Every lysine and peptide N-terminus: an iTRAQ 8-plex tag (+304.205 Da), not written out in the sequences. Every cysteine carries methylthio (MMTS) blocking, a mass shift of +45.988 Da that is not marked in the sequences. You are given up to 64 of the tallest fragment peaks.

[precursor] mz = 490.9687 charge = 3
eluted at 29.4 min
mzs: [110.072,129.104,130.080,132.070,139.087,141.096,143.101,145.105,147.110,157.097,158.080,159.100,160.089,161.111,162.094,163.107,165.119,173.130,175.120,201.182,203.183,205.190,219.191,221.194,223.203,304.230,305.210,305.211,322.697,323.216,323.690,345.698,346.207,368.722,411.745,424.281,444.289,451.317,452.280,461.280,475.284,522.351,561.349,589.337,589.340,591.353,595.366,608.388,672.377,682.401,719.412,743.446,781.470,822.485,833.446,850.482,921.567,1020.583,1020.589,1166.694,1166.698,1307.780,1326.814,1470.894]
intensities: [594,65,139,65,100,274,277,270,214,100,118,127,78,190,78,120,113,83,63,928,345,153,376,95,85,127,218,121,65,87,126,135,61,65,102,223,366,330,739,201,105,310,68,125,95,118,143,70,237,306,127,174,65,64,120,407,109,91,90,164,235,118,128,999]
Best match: RFQNVAK
Conf.: 90%
Monoisotopic mass: 1469.8928 Da | Mass error: -5.8 ppm | Residues whose order the peaks leave open: R1-F2
Peak assignments: 305.21 = whole tag, 368.72 = b3++, 451.32 = y1, 475.28 = b5++, 522.35 = y2, 591.35 = b2-NH3, 608.39 = b2, 719.41 = b3-NH3, 822.49 = a4, 833.45 = b4-NH3, 850.48 = b4, 1020.59 = b6, 1470.89 = prec

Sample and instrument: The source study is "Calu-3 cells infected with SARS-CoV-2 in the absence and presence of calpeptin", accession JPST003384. The sample comes from Homo sapiens. The sample: strain: Calu-3; material: cells. Proteins were cut into peptides with trypsin. Mass spectrometer: TripleTOF 5600.